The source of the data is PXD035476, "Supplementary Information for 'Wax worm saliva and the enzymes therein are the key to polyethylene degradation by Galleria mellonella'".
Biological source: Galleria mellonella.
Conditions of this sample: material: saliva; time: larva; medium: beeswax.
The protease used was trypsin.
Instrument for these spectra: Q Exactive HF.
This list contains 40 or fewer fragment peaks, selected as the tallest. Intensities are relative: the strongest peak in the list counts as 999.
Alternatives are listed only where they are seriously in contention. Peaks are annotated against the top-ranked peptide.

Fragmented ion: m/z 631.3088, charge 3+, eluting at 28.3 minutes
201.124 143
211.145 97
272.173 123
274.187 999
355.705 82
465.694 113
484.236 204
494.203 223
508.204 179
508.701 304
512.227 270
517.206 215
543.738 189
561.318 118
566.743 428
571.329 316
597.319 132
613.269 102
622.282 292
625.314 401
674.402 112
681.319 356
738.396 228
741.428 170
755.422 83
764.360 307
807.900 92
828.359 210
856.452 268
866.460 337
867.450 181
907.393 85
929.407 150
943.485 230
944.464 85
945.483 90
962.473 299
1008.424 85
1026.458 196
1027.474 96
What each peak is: 274.187 [y2 +VR] | 681.319 [y5 +YED] | 828.359 [y6 +M(+15.99)] | 929.407 [y7 +T] | 1026.458 [y8 +P] | 512.227 [b4] | 625.314 [b5 +I] | 738.396 [b6 +L] | 866.460 [b7 +Q] | 764.360 [y6-CH4SO] | 561.318 [b5-CH4SO] | 674.402 [b6-CH4SO] | 945.483 [b8-H2O] | 484.236 [a4] | 597.319 [a5]
Top candidate: LM(+15.99)NHILQPTM(+15.99)YEDVR
Certainty: very strong, 98%
PTMs: oxidation on M2 and oxidation on M10
Calculated mass: 1890.8968 Da
Precursor mass error: +4.1 ppm
Share of listed intensity explained: 48%
Bonds covered: 8 of 14
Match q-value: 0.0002
Protein: Basic juvenile hormone-suppressible protein 1 (LOC113509921, A0A6J1WF64)
Species: Galleria mellonella